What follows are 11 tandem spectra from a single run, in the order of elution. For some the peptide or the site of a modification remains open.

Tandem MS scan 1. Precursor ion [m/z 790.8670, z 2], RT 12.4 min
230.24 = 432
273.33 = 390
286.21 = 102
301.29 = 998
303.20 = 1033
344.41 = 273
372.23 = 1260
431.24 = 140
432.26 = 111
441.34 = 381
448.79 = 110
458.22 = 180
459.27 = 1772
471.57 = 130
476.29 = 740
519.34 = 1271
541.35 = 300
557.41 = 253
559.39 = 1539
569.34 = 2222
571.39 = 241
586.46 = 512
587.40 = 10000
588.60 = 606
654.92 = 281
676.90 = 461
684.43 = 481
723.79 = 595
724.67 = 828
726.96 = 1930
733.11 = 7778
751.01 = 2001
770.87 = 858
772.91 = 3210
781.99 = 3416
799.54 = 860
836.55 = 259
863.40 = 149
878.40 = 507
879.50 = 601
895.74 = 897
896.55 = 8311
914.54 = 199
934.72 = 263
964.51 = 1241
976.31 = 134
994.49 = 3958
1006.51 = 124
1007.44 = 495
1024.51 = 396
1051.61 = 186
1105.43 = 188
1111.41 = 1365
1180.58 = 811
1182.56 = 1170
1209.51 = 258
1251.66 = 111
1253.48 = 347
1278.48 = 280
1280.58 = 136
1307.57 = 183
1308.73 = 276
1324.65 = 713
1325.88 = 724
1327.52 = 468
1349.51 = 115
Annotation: 303.20: y(3) +AGR | 519.34: y(5) +SE | 994.49: y(9) | 1209.51: y(11) +SQ | 301.29: b(1) +[+229.1629]-A | 372.23: b(2) +A | 459.27: b(3) +S | 587.40: b(4) +Q | 684.43: b(5) +P | 895.74: b(7) +PN | 1278.48: b(10) +S[+79.9663]SE | 799.54: y(8)-H3PO4 | 879.50: y(8)-H2O | 896.55: y(9)-H3PO4 | 1024.51: y(10)-H3PO4 | 1182.56: y(12)-H3PO4 | 441.34: b(3)-H2O | 569.34: b(4)-H2O | 964.51: b(8)-H3PO4 | 1051.61: b(9)-H3PO4 | 1180.58: b(10)-H3PO4 | 1251.66: b(11)-H3PO4 | 1308.73: b(12)-H3PO4 | 273.33: a(1) | 344.41: a(2) | 559.39: a(4) | 781.99: p-H2O²⁺
Proposed sequence: [+229.1629]-AASQPPNS[+79.9663]SEAGR
Est. probability: 95%
Runners-up: [+229.1629]-AASQPPNSS[+79.9663]EAGR [5%]
The site of the modification is ambiguous.
Modifications: a TMT 6/10/11-plex tag on the N-terminus and phosphorylation on S8 | Elemental formula: C58[13C]4H103N19[15N]O26P | Calculated mass: 1579.7195 Da | Precursor error: -0.0 ppm

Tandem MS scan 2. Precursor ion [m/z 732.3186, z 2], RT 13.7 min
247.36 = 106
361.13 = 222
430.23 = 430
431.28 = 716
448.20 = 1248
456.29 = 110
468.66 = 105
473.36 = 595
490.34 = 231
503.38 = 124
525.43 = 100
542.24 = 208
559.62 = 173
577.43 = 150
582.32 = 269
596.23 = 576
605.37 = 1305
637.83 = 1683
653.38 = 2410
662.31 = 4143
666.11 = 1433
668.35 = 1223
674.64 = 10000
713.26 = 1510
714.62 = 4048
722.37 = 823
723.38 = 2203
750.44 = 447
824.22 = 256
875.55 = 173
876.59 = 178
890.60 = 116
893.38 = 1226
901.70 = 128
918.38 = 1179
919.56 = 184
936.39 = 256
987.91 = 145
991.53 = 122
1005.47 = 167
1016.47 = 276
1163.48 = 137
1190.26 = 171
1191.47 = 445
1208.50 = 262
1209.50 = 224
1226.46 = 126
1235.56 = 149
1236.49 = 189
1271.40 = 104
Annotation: 361.13: y(2) +WR | 448.20: y(3) +S | 824.22: y(6) +C[+57.0215]SE | 473.36: b(2) +[+229.1629]-SR | 1016.47: b(6) | 430.23: y(3)-H2O | 431.28: y(3)-NH3 | 893.38: y(7)-H3PO4 | 542.24: b(3)-H3PO4 | 918.38: b(6)-H3PO4 | 1005.47: b(7)-H3PO4 | 1191.47: b(8)-H3PO4 | 596.23: b(8)-H3PO4²⁺ | 723.38: p-H2O²⁺ | 919.56: b(6)-H3PO4 iso1
Proposed sequence: [+229.1629]-SRS[+79.9663]C[+57.0215]SESWR
Est. probability: 85%
Runners-up: [+229.1629]-SRSC[+57.0215]S[+79.9663]ESWR [10%]
The site of the modification is ambiguous.
Modifications: a TMT 6/10/11-plex tag on the N-terminus, phosphorylation on S3 and carbamidomethylation on C4 | Elemental formula: C53[13C]4H92N18[15N]O22PS | Calculated mass: 1462.6227 Da | Precursor error: -0.0 ppm

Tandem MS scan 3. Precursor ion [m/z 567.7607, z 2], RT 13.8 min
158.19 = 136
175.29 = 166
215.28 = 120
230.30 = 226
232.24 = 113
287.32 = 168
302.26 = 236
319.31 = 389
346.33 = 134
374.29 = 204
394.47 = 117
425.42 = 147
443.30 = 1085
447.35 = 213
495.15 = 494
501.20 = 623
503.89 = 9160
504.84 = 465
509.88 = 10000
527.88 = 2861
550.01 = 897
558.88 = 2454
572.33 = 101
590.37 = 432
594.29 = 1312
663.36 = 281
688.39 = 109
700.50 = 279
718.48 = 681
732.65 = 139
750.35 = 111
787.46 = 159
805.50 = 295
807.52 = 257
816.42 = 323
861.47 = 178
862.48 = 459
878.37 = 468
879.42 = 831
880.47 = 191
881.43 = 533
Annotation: 232.24: y(2) +GR | 319.31: y(3) +S | 447.35: y(4) +Q | 594.29: y(5) +F | 374.29: b(2) +[+229.1629]-GS | 688.39: b(4) +S[+79.9663]F | 816.42: b(5) +Q | 302.26: y(3)-NH3 | 663.36: y(6)-H3PO4 | 750.35: y(7)-H3PO4 | 443.30: b(3)-H3PO4 | 590.37: b(4)-H3PO4 | 718.48: b(5)-H3PO4 | 805.50: b(6)-H3PO4 | 862.48: b(7)-H3PO4 | 558.88: p-H2O²⁺
Proposed sequence: [+229.1629]-GSS[+79.9663]FQSGR
Est. probability: 98%
Modifications: a TMT 6/10/11-plex tag on the N-terminus and phosphorylation on S3 | Elemental formula: C41[13C]4H73N13[15N]O18P | Calculated mass: 1133.5069 Da | Precursor error: -0.1 ppm

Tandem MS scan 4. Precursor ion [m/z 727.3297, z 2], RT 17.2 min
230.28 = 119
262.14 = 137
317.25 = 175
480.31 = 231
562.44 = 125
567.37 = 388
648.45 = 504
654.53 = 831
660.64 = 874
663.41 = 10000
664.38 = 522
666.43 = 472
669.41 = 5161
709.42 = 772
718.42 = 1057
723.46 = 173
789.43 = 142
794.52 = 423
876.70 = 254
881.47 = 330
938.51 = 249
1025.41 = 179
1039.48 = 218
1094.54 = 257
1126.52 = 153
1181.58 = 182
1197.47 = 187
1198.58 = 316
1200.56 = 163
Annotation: 262.14: y(2) +SR | 480.31: b(2) +[+229.1629]-SY | 567.37: b(3) +S | 666.43: b(4) +V | 723.46: b(5) +G | 794.52: b(6) +A | 881.47: b(7) +S | 938.51: b(8) +G | 562.44: y(6)-H3PO4 | 789.43: y(9)-H3PO4 | 1039.48: y(11)-H3PO4 | 648.45: b(4)-H2O | 1094.54: b(10)-H3PO4 | 1181.58: b(11)-H3PO4 | 718.42: p-H2O²⁺
Proposed sequence: [+229.1629]-SYSVGASGSS[+79.9663]SR
Est. probability: 80%
Runners-up: [+229.1629]-SYSVGASGS[+79.9663]SSR [10%]; [+229.1629]-SYSVGASGSSS[+79.9663]R [5%]
The site of the modification is ambiguous.

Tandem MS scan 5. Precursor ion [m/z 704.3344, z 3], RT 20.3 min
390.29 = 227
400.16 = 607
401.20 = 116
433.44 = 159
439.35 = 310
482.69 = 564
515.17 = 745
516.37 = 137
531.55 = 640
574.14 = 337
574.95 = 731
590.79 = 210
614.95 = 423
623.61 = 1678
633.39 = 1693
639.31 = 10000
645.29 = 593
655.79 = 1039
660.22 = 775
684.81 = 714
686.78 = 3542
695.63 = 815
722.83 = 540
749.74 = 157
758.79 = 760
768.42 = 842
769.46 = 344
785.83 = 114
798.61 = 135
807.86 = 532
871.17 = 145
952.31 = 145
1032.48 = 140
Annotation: 531.55: y(9)²⁺ | 623.61: y(11)²⁺ +PS | 515.17: b(3) +[+229.1629]-STP | 768.42: b(6)-H3PO4 | 807.86: b(14)-H3PO4²⁺ | 769.46: b(6)-H3PO4 iso1
Proposed sequence: [+229.1629]-STPLAS[+79.9663]PSPSPGRS[+79.9663]PQR
Est. probability: 65%
Runners-up: [+229.1629]-STPLASPS[+79.9663]PSPGRS[+79.9663]PQR [10%]; [+229.1629]-S[+79.9663]TPLASPSPSPGRS[+79.9663]PQR [5%]; [+229.1629]-STPLAS[+79.9663]PSPS[+79.9663]PGRSPQR [5%]
The site of the modification is ambiguous.

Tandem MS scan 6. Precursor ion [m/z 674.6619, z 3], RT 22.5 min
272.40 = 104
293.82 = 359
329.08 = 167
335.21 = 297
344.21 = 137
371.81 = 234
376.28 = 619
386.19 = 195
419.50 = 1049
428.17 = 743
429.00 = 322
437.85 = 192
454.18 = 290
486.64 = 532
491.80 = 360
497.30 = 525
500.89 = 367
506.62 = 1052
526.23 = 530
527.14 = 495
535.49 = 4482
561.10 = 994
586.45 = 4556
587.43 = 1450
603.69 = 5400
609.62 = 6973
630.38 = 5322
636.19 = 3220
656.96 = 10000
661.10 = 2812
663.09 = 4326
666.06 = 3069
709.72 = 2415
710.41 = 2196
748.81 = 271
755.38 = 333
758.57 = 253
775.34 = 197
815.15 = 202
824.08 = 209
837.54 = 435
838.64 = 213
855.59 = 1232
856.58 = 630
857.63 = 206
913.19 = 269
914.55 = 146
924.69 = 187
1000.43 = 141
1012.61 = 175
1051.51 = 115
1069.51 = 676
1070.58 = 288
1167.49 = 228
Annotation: 376.28: y(1) +K[+229.1629] | 586.45: y(3) +PL | 293.82: y(3)²⁺ | 855.59: y(6) +PAT | 755.38: b(4) | 1000.43: b(7) +TSG | 500.89: b(7)²⁺ | 1167.49: b(8) +S[+79.9663] | 824.08: b(13)²⁺ | 837.54: y(6)-H2O | 924.69: y(7)-H3PO4 | 1069.51: b(8)-H3PO4 | 535.49: b(8)-H3PO4²⁺ | 709.72: b(11)-H2O²⁺ | 419.50: y(6)-H2O²⁺ or b(5)-H2O²⁺ | 587.43: y(3) iso1 | 1070.58: b(8)-H3PO4 iso1
Proposed sequence: [+229.1629]-RS[+79.9663]SDTSGS[+79.9663]PATPLK[+229.1629]
Est. probability: 45%
Runners-up: [+229.1629]-RSS[+79.9663]DTSGS[+79.9663]PATPLK[+229.1629] [35%]; [+229.1629]-RS[+79.9663]SDTS[+79.9663]GSPATPLK[+229.1629] [5%]
The site of the modification is ambiguous.

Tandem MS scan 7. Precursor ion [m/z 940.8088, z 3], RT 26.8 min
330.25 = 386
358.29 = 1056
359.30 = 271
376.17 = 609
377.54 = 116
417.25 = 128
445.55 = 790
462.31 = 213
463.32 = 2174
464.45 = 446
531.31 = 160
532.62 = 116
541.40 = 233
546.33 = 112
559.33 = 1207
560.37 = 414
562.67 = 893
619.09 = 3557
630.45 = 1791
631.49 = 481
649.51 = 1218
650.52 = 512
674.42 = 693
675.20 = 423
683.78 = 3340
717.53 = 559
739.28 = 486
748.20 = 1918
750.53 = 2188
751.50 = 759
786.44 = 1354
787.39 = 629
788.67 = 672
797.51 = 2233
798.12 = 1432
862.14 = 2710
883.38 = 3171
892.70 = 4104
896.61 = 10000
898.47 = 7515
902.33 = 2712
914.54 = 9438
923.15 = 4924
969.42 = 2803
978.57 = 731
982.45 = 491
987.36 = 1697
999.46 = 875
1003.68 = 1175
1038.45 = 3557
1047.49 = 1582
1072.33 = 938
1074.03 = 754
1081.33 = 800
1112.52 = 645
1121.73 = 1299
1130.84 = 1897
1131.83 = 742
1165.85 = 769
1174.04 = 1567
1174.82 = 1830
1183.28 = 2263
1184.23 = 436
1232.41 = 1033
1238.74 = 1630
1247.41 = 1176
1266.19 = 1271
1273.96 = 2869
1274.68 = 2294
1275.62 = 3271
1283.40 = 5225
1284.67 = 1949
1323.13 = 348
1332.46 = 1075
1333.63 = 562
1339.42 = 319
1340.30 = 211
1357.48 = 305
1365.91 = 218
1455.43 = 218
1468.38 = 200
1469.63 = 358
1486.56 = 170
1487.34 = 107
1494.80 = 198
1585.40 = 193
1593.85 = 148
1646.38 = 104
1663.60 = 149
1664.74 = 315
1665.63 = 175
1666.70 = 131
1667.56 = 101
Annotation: 463.32: y(2) +SK[+229.1629] | 562.67: y(3) +V | 649.51: y(4) +S | 750.53: y(5) +T | 619.09: y(7)²⁺ +K[+229.1629]E | 1365.91: y(8) +E | 683.78: y(8)²⁺ | 1494.80: y(9) +E | 748.20: y(9)²⁺ | 797.51: y(10)²⁺ +V | 862.14: y(11)²⁺ +E | 969.42: y(13)²⁺ +DV | 1232.41: y(18)²⁺ | 358.29: b(1) +[+229.1629]-Q | 559.33: b(3) +SN | 630.45: b(4) +A | 717.53: b(5) +S | 999.46: b(7) +S[+79.9663]D | 788.67: y(10)-H2O²⁺ | 1003.68: y(14)-H3PO4²⁺ | 1047.49: y(15)-H3PO4²⁺ | 1183.28: y(18)-H3PO4²⁺ | 541.40: b(3)-H2O | 786.44: b(6)-H3PO4 | 982.45: b(7)-NH3 | 987.36: b(14)-H3PO4²⁺ | 1081.33: b(16)-H3PO4²⁺ | 1130.84: b(17)-H3PO4²⁺ | 1174.04: b(18)-H3PO4²⁺ | 330.25: a(1) | 464.45: y(2) iso1 | 560.37: b(3) iso1 | 650.52: y(4) iso1 | 751.50: y(5) iso1 | 787.39: b(6)-H3PO4 iso1
Proposed sequence: [+229.1629]-QSNASS[+79.9663]DVEVEEK[+229.1629]ETSVSK[+229.1629]
Est. probability: 98%
Modifications: a TMT 6/10/11-plex tag on the N-terminus, phosphorylation on S6, a TMT 6/10/11-plex tag on K13 and a TMT 6/10/11-plex tag on K19 | Elemental formula: C106[13C]12H198N26[15N]3O47P | Calculated mass: 2819.4046 Da | Precursor error: -0.0 ppm

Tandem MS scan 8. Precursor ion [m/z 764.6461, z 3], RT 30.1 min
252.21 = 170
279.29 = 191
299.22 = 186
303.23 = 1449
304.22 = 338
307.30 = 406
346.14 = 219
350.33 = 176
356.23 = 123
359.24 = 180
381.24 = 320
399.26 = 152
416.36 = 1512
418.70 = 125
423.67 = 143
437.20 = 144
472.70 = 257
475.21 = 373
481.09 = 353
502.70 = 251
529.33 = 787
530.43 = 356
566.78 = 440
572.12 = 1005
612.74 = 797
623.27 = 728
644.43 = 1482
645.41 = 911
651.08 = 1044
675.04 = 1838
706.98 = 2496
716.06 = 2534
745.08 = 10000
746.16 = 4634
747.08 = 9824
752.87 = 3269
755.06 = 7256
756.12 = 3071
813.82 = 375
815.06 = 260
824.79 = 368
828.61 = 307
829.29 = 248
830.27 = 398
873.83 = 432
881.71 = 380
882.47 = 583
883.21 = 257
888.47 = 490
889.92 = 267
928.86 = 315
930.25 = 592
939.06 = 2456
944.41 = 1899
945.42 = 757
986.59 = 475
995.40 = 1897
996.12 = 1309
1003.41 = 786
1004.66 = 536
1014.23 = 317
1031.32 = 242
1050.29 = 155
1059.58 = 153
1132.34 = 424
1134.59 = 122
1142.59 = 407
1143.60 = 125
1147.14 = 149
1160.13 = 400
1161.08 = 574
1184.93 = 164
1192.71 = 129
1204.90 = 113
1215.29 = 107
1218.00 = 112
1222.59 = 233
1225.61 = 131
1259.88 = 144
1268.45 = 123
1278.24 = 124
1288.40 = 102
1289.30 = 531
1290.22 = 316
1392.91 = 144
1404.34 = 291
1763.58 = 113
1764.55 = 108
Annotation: 303.23: y(2) +QR | 416.36: y(3) +L | 529.33: y(4) +L | 644.43: y(5) +D | 888.47: y(7) +ED | 566.78: y(9)²⁺ +ED | 675.04: y(11)²⁺ +SE | 944.41: b(6) | 1031.32: b(7) +S | 824.79: b(12)²⁺ | 1763.58: b(13) +D | 882.47: b(13)²⁺ | 939.06: b(14)²⁺ +L | 995.40: b(15)²⁺ +L | 928.86: y(15)-H2O²⁺ | 889.92: b(14)-H3PO4²⁺ | 572.12: b(8)-H2O²⁺ or b(8)-NH3²⁺ | 530.43: y(4) iso1 | 945.42: b(6) iso1 | 1764.55: b(13) iso1
Proposed sequence: [+229.1629]-TSS[+79.9663]DDESEEDEDDLLQR
Est. probability: 55%
Runners-up: [+229.1629]-TS[+79.9663]SDDESEEDEDDLLQR [30%]; [+229.1629]-T[+79.9663]SSDDESEEDEDDLLQR [5%]
The site of the modification is ambiguous.

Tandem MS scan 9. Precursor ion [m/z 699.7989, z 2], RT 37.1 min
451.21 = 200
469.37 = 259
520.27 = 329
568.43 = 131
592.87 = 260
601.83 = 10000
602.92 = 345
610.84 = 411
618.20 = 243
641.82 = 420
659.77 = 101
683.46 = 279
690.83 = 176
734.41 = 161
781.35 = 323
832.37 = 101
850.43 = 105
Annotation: 618.20: y(4) | 781.35: b(5) | 520.27: y(4)-H3PO4 | 734.41: y(6)-H3PO4 | 469.37: b(3)-H3PO4 | 568.43: b(4)-H3PO4 | 683.46: b(5)-H3PO4 | 850.43: b(6)-H3PO4
Proposed sequence: [+229.1629]-LGS[+79.9663]VDS[+79.9663]FER
Est. probability: 90%
Modifications: a TMT 6/10/11-plex tag on the N-terminus, phosphorylation on S3 and phosphorylation on S6 | Elemental formula: C51[13C]4H90N13[15N]O24P2 | Calculated mass: 1397.5832 Da | Precursor error: +0.0 ppm

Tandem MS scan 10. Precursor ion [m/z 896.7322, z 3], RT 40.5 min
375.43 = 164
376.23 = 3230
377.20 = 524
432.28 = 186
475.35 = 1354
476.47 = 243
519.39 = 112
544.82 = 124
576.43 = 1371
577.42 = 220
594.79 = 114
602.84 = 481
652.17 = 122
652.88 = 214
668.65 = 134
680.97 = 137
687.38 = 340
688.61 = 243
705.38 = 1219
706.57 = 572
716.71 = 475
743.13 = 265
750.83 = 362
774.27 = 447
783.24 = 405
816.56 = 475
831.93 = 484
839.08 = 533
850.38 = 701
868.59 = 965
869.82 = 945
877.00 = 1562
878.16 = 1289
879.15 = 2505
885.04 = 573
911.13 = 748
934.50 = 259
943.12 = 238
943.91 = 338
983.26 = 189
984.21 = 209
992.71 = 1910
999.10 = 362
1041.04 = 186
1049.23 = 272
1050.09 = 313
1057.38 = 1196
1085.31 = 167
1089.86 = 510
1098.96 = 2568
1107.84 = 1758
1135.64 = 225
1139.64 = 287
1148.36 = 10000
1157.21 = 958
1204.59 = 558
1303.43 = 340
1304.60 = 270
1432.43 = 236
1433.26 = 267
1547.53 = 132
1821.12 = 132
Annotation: 376.23: y(1) +K[+229.1629] | 475.35: y(2) +V | 576.43: y(3) +T | 705.38: y(4) +E | 868.59: y(5) +Y | 743.13: y(10)²⁺ | 816.56: y(11)²⁺ +M[+15.9949] | 432.28: b(2) +[+229.1629]-DS | 1057.38: b(7) | 1204.59: b(8) +M[+15.9949] | 1303.43: b(9) +V | 1432.43: b(10) +E | 716.71: b(10)²⁺ | 1547.53: b(11) +D | 774.27: b(11)²⁺ | 911.13: b(13)²⁺ +C[+57.0215]L | 992.71: b(14)²⁺ +Y | 1157.21: b(17)²⁺ +ETV | 687.38: y(4)-H2O | 1148.36: b(17)-H2O²⁺ | 1107.84: b(16)²⁺ or b(17)-H3PO4²⁺ | 377.20: y(1) iso1 | 476.47: y(2) iso1 | 577.42: y(3) iso1 | 706.57: y(4) iso1 | 1304.60: b(9) iso1
Proposed sequence: [+229.1629]-DSSS[+79.9663]QENM[+15.9949]VEDC[+57.0215]LYETVK[+229.1629]
Est. probability: 80%
Runners-up: [+229.1629]-DSS[+79.9663]SQENM[+15.9949]VEDC[+57.0215]LYETVK[+229.1629] [15%]
The site of the modification is ambiguous.

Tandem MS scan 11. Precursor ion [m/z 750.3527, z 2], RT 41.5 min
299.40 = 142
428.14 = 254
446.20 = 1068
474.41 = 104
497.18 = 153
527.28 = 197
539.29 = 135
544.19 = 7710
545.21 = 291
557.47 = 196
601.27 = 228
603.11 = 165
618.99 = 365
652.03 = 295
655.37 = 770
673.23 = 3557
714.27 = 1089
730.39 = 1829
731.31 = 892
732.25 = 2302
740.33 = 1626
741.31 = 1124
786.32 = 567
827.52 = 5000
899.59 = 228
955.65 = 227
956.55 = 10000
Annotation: 544.19: y(4) | 673.23: y(5) +E | 786.32: y(6) +L | 899.59: y(7) +L | 601.27: b(3) +[+229.1629]-QNE | 714.27: b(4) +L | 827.52: b(5) +L | 956.55: b(6) +E | 446.20: y(4)-H3PO4 | 545.21: y(4) iso1
Proposed sequence: [+229.1629]-QNELLEPNS[+79.9663]F
Est. probability: 90%
Modifications: a TMT 6/10/11-plex tag on the N-terminus and phosphorylation on S9 | Elemental formula: C60[13C]4H100N14[15N]O24P | Calculated mass: 1498.6908 Da | Precursor error: +0.0 ppm

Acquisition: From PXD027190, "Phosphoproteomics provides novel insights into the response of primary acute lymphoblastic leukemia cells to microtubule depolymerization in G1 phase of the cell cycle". Sample source (organism): Homo sapiens. Experimental condition: strain: ALL-5 primary acute lymphoblastic leukemia cells; material: cells (G1 phase, elutriated); health: acute lymphoblastic leukemia; medium: Iscove's Modified Dulbecco's Medium with supplements; extract: phosphopeptide enriched (TiO2 and Fe-NTA). The digest was prepared with trypsin. What were the spectra measured on? Orbitrap Fusion Lumos. Fragment tolerance: 0.5 m/z.